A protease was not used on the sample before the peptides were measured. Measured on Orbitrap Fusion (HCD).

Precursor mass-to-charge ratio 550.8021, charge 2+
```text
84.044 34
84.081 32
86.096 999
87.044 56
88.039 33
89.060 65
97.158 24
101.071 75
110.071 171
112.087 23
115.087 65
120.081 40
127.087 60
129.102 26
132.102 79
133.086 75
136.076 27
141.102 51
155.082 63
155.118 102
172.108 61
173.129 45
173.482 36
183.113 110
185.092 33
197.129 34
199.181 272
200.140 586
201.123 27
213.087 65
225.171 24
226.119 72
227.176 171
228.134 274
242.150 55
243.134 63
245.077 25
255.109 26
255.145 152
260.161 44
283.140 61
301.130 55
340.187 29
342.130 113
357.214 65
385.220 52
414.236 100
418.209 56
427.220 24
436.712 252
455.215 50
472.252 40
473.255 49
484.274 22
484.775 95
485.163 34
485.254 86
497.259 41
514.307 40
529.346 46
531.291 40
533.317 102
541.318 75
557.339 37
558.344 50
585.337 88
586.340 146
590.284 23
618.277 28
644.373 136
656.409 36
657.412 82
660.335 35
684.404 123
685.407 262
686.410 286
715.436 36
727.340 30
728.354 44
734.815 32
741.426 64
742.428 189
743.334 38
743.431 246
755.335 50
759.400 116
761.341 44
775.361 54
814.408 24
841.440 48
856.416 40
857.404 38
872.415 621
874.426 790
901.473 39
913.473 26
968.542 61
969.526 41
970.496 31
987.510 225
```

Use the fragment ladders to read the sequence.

With m/z 550.8021 and charge 2+, the precursor has a neutral mass of 1099.590 Da.

y series, read from the C-terminus, beginning at water plus a proton (19.018):
y1 132.102: +113.084 = L/I
y2 260.161: +128.059 = Q
y4 529.346: +269.185 = a gap (could be L/I + R, in either order)
y5 644.373: +115.027 = D
y6 759.400: +115.027 = D
y7 874.426: +115.026 = D
y8 987.510: +113.084 = L/I
MH+ - last y ion: 113.09 = L/I

b ladder (N-terminus first), start = proton (1.007):
b2 227.176: +226.169 = perhaps L/I + L/I
b ion 728.354: +501.178 = a gap of unknown composition
b ion 841.440: +113.086 = L/I
How far from the last b ion to MH+ minus water? 241.15 = a gap (could be L/I + Q, in either order)

Between the cleavages of b 728.354 and y 529.346, by the precursor mass: 156.10 = R

The peptide comes out as ILDDDRIQI, calculated mass 1099.587 Da. The steps do not tell L from I, so the letters chosen there are not shown by the ladders.

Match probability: 99%
What each peak is: 86.096 -> Imm-L/I; 874.426 -> y7; 199.181 -> a2; 987.510 -> y8; 227.176 -> b2; 644.373 -> y5; 759.400 -> y6; 485.254 -> b8++; 132.102 -> y1; 101.071 -> Imm-Q; 243.134 -> y2-NH3; 242.150 -> y2-H2O; 841.440 -> b7; 529.346 -> y4; 260.161 -> y2; 728.354 -> b6; 856.416 -> y7-H2O; 857.404 -> y7-NH3; 84.044 -> Imm-Q-NH3; 88.039 -> Imm-D; 112.087 -> Imm-R-NH3
Another precursor seems to contribute: RLDSIVGPQL (2+), giving 357.214 -> y3; 385.220 -> b3; 414.236 -> y4; 472.252 -> b4; 585.337 -> b5; 684.404 -> b6; 741.426 -> b7